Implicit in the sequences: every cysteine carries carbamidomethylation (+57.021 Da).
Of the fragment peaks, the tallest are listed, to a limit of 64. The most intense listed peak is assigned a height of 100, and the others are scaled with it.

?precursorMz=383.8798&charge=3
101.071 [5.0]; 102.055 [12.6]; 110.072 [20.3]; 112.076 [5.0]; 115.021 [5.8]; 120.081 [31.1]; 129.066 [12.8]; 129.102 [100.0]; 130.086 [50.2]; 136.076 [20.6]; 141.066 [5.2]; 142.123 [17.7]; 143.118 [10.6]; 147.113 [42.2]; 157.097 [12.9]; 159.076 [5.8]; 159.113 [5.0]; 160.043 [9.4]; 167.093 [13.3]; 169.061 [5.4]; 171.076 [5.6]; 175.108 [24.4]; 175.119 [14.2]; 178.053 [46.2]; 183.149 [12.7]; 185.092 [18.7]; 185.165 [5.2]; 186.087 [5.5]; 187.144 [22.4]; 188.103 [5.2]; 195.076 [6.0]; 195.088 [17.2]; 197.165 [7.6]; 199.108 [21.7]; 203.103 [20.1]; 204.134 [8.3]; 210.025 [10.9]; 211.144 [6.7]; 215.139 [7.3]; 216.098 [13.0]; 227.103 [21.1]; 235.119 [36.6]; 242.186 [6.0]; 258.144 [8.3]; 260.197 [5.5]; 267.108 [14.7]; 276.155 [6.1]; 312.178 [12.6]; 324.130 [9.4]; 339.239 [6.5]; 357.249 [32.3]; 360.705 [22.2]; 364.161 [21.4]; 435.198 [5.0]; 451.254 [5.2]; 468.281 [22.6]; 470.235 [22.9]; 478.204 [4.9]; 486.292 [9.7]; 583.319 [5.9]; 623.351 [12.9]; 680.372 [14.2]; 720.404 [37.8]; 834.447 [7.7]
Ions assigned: [(102.06, "imm E"), (110.07, "imm H"), (129.10, "y1-H2O"), (130.09, "y1-NH3"), (147.11, "y1"), (187.14, "a2"), (215.14, "b2"), (260.20, "y2"), (312.18, "y5++"), (357.25, "y3"), (360.71, "y6++"), (364.16, "internal PHE"), (468.28, "y4-H2O"), (478.20, "internal NPHE"), (486.29, "y4"), (623.35, "y5"), (720.40, "y6"), (834.45, "y7")]
Proposed peptides:
1) ITTNPHEPLK [0.99]
Formula: C51H84N14O16
Calculated mass: 1148.6190 Da
Mass error: -1.2 ppm
Bonds covered: 8 of 9
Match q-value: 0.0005
Order taken from the database: I1-T2
Probably mixed in: KLPEPIGHEK (3+), giving b2 242.19, y2 276.16, b3 339.24, y4 470.24, y5 583.32, y6 680.37

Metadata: The sample was taken from Macrostomum lignano. Sample conditions: strain: DV1; material: adhesive footprints. The proteins were cleaved with trypsin. Precursors were fragmented using HCD; instrument: Q Exactive.